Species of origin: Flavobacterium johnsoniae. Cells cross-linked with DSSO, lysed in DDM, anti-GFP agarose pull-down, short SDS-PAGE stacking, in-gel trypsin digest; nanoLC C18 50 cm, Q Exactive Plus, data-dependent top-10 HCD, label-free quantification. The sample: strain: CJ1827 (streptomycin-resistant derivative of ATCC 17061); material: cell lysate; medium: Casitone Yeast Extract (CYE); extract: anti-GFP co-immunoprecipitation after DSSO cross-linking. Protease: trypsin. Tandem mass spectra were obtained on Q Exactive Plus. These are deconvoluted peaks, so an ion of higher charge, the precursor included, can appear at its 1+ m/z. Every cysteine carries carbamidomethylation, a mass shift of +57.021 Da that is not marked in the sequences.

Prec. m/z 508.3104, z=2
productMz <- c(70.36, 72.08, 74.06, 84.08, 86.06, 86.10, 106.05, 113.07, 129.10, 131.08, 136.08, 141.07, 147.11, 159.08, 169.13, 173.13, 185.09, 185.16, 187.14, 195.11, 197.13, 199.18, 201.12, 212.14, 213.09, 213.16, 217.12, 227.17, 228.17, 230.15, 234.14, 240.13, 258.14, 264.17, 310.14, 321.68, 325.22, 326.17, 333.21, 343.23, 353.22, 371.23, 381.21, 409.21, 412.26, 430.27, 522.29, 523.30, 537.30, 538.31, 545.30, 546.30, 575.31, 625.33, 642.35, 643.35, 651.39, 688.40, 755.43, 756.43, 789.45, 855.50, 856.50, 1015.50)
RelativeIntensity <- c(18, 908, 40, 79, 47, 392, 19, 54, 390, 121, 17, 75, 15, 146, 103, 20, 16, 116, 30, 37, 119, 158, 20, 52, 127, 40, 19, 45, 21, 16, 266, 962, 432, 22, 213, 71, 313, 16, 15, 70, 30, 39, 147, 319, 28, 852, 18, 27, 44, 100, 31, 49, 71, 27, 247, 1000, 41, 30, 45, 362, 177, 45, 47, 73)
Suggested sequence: IITISNNLK
Confidence: 0.90
Formula: C45H82N12O14 | Monoisotopic mass: 1014.6073 Da | Error: -1.1 ppm | Bonds covered: 4 of 8 | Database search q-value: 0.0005 | Measured neutral mass: 1014.606 Da | Stretches of unproven order: S5-L8
Interpreted peaks: 74.06 immonium T, 84.08 immonium K-NH3, 86.10 immonium L/I, 129.10 y1-H2O, 147.11 y1, 199.18 a2, 227.17 b2, 575.31 y5, 688.40 y6, 789.45 y7